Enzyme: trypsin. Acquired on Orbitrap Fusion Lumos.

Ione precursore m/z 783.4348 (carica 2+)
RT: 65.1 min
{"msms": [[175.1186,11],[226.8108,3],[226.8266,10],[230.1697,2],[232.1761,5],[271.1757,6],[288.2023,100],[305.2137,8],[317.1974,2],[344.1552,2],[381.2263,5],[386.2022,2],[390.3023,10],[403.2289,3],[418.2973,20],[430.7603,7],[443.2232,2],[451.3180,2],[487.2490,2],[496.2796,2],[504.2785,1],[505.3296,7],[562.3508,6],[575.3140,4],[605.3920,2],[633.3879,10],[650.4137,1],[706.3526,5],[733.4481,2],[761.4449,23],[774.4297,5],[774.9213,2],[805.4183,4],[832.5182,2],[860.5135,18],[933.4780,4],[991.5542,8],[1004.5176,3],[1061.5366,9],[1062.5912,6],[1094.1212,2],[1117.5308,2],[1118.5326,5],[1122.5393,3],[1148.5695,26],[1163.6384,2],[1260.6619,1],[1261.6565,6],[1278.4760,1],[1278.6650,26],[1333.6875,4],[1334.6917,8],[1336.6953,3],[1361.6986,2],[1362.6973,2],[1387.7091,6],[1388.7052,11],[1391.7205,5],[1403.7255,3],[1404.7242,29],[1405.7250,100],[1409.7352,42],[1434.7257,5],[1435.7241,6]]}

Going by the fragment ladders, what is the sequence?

Charge 2+ and m/z 783.4348 put the neutral mass of the precursor at 1564.855 Da.

y ions, from the C-terminus, starting at water plus a proton (19.018):
y1 175.1186: +156.1008 = R
y2 288.2023: +113.0837 = L/I
y3 403.2289: +115.0266 = D
y4 504.2785: +101.0496 = T
y5 575.3140: +71.0355 = A
y6 706.3526: +131.0386 = M
y7 805.4183: +99.0657 = V
y8 933.4780: +128.0597 = Q
y9 1004.5176: +71.0396 = A
y10 1061.5366: +57.0190 = G
y11 1148.5695: +87.0329 = S
MH+ minus the last y ion: 417.29 = L/I with the terminal +304.21

Start at 1.007 (a proton) and follow the b series from the N-terminus:
b1 418.2973: +417.2900 = L/I with the terminal +304.21
b2 505.3296: +87.0323 = S
b3 562.3508: +57.0212 = G
b4 633.3879: +71.0371 = A
b5 761.4449: +128.0570 = Q
b6 860.5135: +99.0686 = V
b7 991.5542: +131.0407 = M
b8 1062.5912: +71.0370 = A
b9 1163.6384: +101.0472 = T
b10 1278.6650: +115.0266 = D
MH+ - H2O - last b ion: 269.19 = a gap (could be L/I + R, in either order)

The matched sequence, (tmtpro)-LSGAQVMATDLR, has a theoretical mass of 1564.857 Da. The steps do not tell L from I, so the letters chosen there are not shown by the ladders.

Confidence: near certain
Ions assigned:
* 288.2023 = y2
* 1278.6650 = b10
* 1148.5695 = y11
* 761.4449 = b5
* 418.2973 = b1
* 860.5135 = b6
* 175.1186 = y1
* 390.3023 = a1
* 633.3879 = b4
* 1061.5366 = y10
* 991.5542 = b7
* 305.2137 = cleaved tag
* 505.3296 = b2
* 562.3508 = b3
* 1062.5912 = b8
* 271.1757 = y2-17
* 706.3526 = y6
* 774.4297 = precursor-18^2+
* 805.4183 = y7
* 933.4780 = y8
* 575.3140 = y5
* 1004.5176 = y9
* 403.2289 = y3
* 832.5182 = a6
* 1163.6384 = b9
* 733.4481 = a5
* 386.2022 = y3-17
* 605.3920 = a4
* 774.9213 = precursor-17^2+
* 344.1552 = int(SGAQ)
* 487.2490 = y4-17
* 504.2785 = y4
* 1260.6619 = b10-18